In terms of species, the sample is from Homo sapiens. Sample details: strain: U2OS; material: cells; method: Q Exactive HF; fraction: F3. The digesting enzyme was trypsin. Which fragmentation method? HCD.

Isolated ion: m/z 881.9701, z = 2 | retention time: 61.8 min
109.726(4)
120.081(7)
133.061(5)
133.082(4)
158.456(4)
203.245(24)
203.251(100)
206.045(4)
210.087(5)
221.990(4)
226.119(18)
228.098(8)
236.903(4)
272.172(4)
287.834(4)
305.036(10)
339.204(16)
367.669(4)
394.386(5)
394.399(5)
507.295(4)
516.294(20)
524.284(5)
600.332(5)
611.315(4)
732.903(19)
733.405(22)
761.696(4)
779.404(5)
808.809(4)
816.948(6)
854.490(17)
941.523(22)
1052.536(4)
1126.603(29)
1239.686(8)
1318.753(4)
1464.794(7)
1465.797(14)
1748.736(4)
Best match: (carb)-SPAPGALGQSPLQPFPR
Match confidence: 99%
PTMs: carbamylation on the N-terminus; Chemical formula: C79H123N23O23; Theoretical neutral mass: 1761.9162 Da; Mass error: +5.3 ppm; Share of listed intensity explained: 49%; Bond coverage: 9 of 16; Source protein: ETS translocation variant 4 (ETV4, P43268); Protein positions: 140-156; Species: Homo sapiens; Precursor neutral mass: 1761.926 Da; Order taken from the database: P4-A6, G8-Q9, P11-Q13, P14-F15, P16-R17
Matched peaks:
ion	m/z
y10	1126.603
y8	941.523
y14^2+ isotope	733.405
y4	516.294
y14^2+	732.903
internal APG	226.119
y7	854.490
internal PLQ	339.204
y11	1239.686
b2	228.098
imm F	120.081
y14	1464.794
y16^2+	816.948
b2-H2O	210.087
internal PGALGQ	524.284
y2	272.172
internal PAPGAL	507.295